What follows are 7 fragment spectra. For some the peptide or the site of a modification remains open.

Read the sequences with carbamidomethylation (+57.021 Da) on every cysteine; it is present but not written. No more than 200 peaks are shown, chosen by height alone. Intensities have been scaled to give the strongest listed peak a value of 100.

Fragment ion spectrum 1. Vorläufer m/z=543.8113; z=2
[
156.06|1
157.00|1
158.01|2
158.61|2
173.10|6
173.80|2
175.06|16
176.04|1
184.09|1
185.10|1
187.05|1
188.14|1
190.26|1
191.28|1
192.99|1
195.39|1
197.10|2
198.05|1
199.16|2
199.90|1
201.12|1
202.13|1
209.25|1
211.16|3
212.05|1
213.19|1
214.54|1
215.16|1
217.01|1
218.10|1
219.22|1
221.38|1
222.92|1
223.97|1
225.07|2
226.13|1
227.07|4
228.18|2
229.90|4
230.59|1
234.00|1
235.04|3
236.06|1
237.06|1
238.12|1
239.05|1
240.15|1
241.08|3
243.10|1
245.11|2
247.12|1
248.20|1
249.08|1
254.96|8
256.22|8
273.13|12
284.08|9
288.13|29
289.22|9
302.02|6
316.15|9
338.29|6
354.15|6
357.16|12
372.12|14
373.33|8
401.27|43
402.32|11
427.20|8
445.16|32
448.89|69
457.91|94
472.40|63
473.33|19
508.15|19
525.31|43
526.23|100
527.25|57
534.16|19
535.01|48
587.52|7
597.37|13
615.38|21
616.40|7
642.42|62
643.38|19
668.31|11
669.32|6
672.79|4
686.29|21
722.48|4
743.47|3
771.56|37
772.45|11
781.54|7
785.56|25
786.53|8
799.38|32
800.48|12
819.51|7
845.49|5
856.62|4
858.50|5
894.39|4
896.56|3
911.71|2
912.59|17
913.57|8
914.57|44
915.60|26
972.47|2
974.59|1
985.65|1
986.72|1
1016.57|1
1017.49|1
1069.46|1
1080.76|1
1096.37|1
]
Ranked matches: {"TAEE(+14.02)VAALIR": "tentative", "TAE(+14.02)EVAALIR": "doubtful"}
The peaks do not settle the modification site.
From protein: Pre-mRNA-processing-splicing factor 8 (PRPF8, Q6P2Q9); Residues: 1841-1850; Species: Homo sapiens
Peak assignments under the best match: 158.01 = y1-NH3, 173.10 = b2, 175.06 = y1, 284.08 = b3-H2O, 288.13 = y2, 302.02 = b3, 401.27 = y3, 402.32 = y3 13C, 427.20 = b4-H2O, 445.16 = b4, 457.91 = y8^2, 472.40 = y4, 473.33 = y4 13C, 526.23 = b5-H2O or y5-NH3, 535.01 = parent-H2O^2, 597.37 = b6-H2O, 615.38 = b6, 616.40 = b6 13C, 642.42 = y6, 643.38 = y6 13C, 668.31 = b7-H2O, 669.32 = b7-H2O 13C, 686.29 = b7, 781.54 = b8-H2O, 785.56 = y7, 786.53 = y7 13C, 799.38 = b8, 800.48 = b8 13C, 894.39 = b9-H2O, 896.56 = y8-H2O, 912.59 = b9, 913.57 = b9 13C, 914.57 = y8, 915.60 = y8 13C

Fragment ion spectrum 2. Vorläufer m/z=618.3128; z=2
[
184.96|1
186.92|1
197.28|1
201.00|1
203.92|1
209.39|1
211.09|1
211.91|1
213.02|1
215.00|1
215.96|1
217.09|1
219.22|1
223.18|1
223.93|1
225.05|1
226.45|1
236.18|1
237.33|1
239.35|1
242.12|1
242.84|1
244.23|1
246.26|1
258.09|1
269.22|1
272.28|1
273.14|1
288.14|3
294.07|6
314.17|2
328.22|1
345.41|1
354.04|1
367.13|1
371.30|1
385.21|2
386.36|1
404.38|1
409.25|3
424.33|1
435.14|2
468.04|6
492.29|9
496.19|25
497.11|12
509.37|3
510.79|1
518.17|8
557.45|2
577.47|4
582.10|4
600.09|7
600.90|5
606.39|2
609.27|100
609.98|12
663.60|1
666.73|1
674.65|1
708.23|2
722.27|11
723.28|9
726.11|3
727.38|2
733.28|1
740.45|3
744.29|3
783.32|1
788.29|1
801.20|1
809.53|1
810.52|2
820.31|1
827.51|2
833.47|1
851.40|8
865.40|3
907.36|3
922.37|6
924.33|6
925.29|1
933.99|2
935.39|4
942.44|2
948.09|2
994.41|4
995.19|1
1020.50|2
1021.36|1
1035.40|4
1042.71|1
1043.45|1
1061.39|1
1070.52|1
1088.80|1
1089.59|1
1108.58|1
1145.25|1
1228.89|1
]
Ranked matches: {"QLE(+14.02)ELLSDM(+15.99)K": "fairly confident"}
Residues the ladder does not order: Q1-L2, M9-K10
Peak assignments: 294.07 = y2, 409.25 = y3, 496.19 = y4 or b4-H2O, 722.27 = y6, 740.45 = b6, 810.52 = b7-NH3, 827.51 = b7, 851.40 = y7, 924.33 = b8-H2O, 925.29 = b8-H2O 13C, 942.44 = b8, 994.41 = y8

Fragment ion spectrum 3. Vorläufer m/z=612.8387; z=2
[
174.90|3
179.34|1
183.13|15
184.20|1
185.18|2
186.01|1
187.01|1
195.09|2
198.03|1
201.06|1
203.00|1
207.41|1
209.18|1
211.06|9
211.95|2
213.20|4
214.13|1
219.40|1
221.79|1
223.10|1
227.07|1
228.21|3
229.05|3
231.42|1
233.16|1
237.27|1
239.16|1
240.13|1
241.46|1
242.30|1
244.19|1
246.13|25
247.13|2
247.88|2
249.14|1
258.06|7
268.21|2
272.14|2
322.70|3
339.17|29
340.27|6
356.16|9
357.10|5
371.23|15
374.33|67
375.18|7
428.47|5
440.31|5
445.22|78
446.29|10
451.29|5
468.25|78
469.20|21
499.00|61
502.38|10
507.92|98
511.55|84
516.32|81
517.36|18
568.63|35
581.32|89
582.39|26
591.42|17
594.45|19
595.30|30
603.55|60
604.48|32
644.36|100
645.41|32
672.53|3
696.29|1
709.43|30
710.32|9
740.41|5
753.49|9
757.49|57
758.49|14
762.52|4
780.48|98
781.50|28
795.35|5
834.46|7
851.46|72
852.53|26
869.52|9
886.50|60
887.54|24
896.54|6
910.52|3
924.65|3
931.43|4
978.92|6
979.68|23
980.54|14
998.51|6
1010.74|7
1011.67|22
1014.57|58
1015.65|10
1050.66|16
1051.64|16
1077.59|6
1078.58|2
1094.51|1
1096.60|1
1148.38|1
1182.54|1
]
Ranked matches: {"(+26.02)-ALQELQAAQAR": "fairly confident"}
From protein: KN motif and ankyrin repeat domain-containing protein 2 (KANK2, Q63ZY3); Residues: 299-309; Species: Homo sapiens; Residues the ladder does not order: A1-L2
Peak assignments: 183.13 = a2, 211.06 = b2, 228.21 = y2-H2O, 246.13 = y2, 322.70 = y6^2, 339.17 = b3, 356.16 = y3-H2O, 374.33 = y3, 375.18 = y3 13C, 440.31 = a4, 445.22 = y4, 446.29 = y4 13C, 451.29 = b4-NH3, 468.25 = b4, 469.20 = b4 13C, 507.92 = y9^2, 516.32 = y5, 517.36 = y5 13C, 581.32 = b5, 582.39 = b5 13C, 603.55 = parent-H2O^2, 644.36 = y6, 645.41 = y6 13C, 709.43 = b6, 710.32 = b6 13C, 740.41 = y7-NH3, 757.49 = y7, 758.49 = y7 13C, 762.52 = b7-H2O, 780.48 = b7, 781.50 = b7 13C, 834.46 = b8-NH3, 851.46 = b8, 852.53 = b8 13C, 869.52 = y8-NH3, 886.50 = y8, 887.54 = y8 13C, 979.68 = b9, 980.54 = b9 13C, 1014.57 = y9, 1015.65 = y9 13C, 1050.66 = b10

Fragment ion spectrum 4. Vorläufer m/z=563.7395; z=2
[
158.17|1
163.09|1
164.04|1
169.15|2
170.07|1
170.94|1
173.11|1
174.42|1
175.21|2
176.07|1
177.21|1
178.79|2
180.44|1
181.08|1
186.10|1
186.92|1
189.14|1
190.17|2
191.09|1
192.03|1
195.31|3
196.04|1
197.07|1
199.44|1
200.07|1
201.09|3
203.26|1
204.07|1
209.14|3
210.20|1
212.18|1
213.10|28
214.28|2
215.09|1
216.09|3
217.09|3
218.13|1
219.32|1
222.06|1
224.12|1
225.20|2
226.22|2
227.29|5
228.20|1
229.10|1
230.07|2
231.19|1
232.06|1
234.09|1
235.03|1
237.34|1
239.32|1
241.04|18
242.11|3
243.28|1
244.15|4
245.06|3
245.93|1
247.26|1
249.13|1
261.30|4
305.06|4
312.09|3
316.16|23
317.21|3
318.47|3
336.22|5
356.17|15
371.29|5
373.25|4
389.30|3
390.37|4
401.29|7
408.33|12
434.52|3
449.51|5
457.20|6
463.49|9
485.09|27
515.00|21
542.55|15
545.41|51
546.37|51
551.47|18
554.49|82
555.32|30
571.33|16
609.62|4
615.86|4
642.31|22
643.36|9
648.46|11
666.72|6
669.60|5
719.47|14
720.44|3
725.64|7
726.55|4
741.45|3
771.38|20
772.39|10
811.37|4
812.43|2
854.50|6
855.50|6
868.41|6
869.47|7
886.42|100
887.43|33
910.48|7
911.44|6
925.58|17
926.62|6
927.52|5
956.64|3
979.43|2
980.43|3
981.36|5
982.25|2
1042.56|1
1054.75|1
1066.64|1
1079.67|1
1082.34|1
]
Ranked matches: {"(+26.02)-DVDEAYM(+15.99)NK": "fairly confident"}
From protein: Keratin, type II cytoskeletal 8 (KRT8, P05787); Residues: 199-207; Species: Homo sapiens; Residues the ladder does not order: D1-V2
Peak assignments: 213.10 = a2, 241.04 = b2, 244.15 = y2-NH3, 261.30 = y2, 356.17 = b3, 408.33 = y3, 457.20 = a4, 485.09 = b4, 554.49 = parent-H2O^2, 571.33 = y4, 642.31 = y5, 643.36 = y5 13C, 719.47 = b6, 720.44 = b6 13C, 771.38 = y6, 772.39 = y6 13C, 868.41 = y7-H2O, 869.47 = y7-NH3, 886.42 = y7, 887.43 = y7 13C, 980.43 = b8

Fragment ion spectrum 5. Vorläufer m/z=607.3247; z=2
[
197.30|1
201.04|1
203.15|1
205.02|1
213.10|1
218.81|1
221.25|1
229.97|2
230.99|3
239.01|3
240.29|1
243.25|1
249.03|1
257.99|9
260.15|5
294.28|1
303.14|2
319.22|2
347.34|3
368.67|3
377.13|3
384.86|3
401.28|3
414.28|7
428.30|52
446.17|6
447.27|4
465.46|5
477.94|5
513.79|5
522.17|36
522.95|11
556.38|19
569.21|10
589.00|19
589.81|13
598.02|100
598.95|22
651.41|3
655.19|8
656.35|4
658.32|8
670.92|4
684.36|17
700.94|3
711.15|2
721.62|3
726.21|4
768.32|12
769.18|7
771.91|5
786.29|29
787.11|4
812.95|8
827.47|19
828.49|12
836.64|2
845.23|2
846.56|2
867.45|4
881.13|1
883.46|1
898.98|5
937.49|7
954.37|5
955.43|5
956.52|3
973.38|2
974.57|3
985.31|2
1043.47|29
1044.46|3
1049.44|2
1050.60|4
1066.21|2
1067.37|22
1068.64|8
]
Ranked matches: {"AVSEE(+14.02)QQPALK": "leaning", "AVSE(+14.02)EQQPALK": "doubtful"}
The peaks do not settle the modification site.
From protein: ATP-binding cassette sub-family F member 1 (ABCF1, Q8NE71); Residues: 164-174; Species: Homo sapiens
Peak assignments under the best match: 257.99 = b3, 260.15 = y2, 414.28 = y7^2, 428.30 = y4, 522.17 = y9^2, 556.38 = y5, 598.02 = parent-H2O^2, 658.32 = b6, 684.36 = y6, 768.32 = b7-H2O, 769.18 = b7-H2O 13C, 786.29 = b7, 787.11 = b7 13C, 827.47 = y7, 828.49 = y7 13C, 954.37 = b9, 1043.47 = y9, 1044.46 = y9 13C, 1049.44 = b10-H2O, 1067.37 = b10

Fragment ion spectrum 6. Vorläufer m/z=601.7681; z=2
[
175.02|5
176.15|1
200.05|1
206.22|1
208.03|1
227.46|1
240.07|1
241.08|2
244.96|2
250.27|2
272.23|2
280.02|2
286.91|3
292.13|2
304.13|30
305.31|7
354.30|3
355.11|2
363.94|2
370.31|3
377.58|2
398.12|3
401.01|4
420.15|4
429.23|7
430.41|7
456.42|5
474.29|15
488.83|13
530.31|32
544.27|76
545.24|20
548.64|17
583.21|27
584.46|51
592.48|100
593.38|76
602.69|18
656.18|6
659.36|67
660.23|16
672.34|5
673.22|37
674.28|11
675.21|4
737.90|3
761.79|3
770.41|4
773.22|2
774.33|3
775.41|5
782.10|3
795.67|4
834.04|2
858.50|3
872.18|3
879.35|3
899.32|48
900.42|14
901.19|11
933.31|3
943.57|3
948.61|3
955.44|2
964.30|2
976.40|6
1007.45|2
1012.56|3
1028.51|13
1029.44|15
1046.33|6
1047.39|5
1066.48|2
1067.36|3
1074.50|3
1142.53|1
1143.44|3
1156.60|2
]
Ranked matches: {"REE(+14.02)DEPEER": "tentative", "RE(+14.02)EDEPEER": "doubtful", "REEDEPE(+14.02)ER": "doubtful"}
The peaks do not settle the modification site.
From protein: Heterogeneous nuclear ribonucleoprotein U-like protein 2 (HNRNPUL2, Q1KMD3); Residues: 152-160; Species: Homo sapiens
Peak assignments under the best match: 175.02 = y1, 304.13 = y2, 429.23 = b3, 530.31 = y4, 544.27 = b4, 545.24 = b4 13C, 592.48 = parent-H2O^2, 656.18 = b5-NH3, 659.36 = y5, 660.23 = y5 13C, 673.22 = b5, 674.28 = b5 13C, 770.41 = b6, 774.33 = y6, 899.32 = b7, 1028.51 = b8, 1029.44 = y8-NH3

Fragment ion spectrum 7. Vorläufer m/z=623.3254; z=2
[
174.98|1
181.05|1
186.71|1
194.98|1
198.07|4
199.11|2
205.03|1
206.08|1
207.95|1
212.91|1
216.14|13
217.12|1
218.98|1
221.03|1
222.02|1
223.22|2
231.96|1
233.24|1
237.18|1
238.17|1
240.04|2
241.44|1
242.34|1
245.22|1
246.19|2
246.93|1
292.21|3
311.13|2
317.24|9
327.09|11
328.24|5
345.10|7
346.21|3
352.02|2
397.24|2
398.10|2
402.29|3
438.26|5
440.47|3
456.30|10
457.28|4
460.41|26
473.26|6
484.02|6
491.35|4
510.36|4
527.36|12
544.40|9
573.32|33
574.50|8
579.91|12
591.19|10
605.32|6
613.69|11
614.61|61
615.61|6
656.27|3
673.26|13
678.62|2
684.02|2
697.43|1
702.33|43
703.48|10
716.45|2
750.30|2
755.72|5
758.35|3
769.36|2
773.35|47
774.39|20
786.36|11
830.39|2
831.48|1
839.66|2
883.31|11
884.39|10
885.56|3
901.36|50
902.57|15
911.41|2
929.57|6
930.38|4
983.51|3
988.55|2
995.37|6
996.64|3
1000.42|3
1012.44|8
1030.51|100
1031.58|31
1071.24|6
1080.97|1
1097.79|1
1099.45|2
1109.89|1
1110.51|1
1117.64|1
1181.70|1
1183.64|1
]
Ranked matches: {"SKEQAELE(+14.02)AAR": "fairly confident"}
From protein: Plectin (PLEC, Q15149); Residues: 2098-2108; Species: Homo sapiens; Residues the ladder does not order: A10-R11
Peak assignments: 198.07 = b2-H2O, 216.14 = b2, 246.19 = y2, 317.24 = y3 or a3, 327.09 = b3-H2O, 345.10 = b3, 456.30 = b4-NH3 or b8-H2O^2, 460.41 = y4, 473.26 = b4, 527.36 = b10-H2O^2 or b5-NH3, 544.40 = b5, 573.32 = y5, 574.50 = y5 13C, 579.91 = y10^2, 614.61 = parent-H2O^2, 656.27 = b6-NH3, 673.26 = b6, 702.33 = y6, 703.48 = y6 13C, 758.35 = a7, 773.35 = y7, 774.39 = y7 13C, 786.36 = b7, 901.36 = y8, 911.41 = b8-H2O, 929.57 = b8, 930.38 = b8 13C, 983.51 = b9-NH3, 1000.42 = b9, 1012.44 = y9-H2O, 1030.51 = y9, 1031.58 = y9 13C

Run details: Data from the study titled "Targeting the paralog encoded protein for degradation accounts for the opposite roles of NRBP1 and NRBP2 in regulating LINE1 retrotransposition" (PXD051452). The analysed material came from Homo sapiens. The peptides come from proteins digested with trypsin. Low-resolution MS/MS; allow 0.5 m/z on fragment masses.